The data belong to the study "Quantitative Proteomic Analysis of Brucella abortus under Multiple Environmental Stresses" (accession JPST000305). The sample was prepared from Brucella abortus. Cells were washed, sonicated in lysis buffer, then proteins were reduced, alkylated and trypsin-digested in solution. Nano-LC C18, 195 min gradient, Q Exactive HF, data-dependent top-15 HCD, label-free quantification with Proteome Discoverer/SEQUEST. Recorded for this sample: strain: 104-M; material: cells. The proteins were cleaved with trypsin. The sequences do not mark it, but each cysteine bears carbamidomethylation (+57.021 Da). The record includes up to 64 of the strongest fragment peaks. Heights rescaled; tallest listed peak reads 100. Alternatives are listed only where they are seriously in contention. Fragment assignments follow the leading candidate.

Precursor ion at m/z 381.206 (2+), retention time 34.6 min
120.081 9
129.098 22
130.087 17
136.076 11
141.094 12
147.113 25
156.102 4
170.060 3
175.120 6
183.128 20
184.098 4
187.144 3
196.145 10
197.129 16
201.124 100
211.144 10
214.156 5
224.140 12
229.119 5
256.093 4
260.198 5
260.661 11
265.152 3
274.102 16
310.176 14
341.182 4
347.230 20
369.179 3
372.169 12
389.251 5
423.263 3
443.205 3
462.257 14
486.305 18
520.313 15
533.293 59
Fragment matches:
* 130.087 = y1-17
* 147.113 = y1
* 201.124 = a2
* 229.119 = b2
* 256.093 = internal ADS-18
* 260.198 = y2
* 274.102 = internal ADS
* 347.230 = y3
* 462.257 = y4
* 533.293 = y5
Proposed sequence: DLADSLK (confidence 99%)
PTMs: none; Theoretical neutral mass: 760.3967 Da; Share of listed intensity explained: 53%; Cleavages seen: 5 of 6; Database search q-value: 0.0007; Source protein: Cytochrome c-type biogenesis protein CcmE (ccmE, Q57ED2); Order not shown by the fragments: D1-L2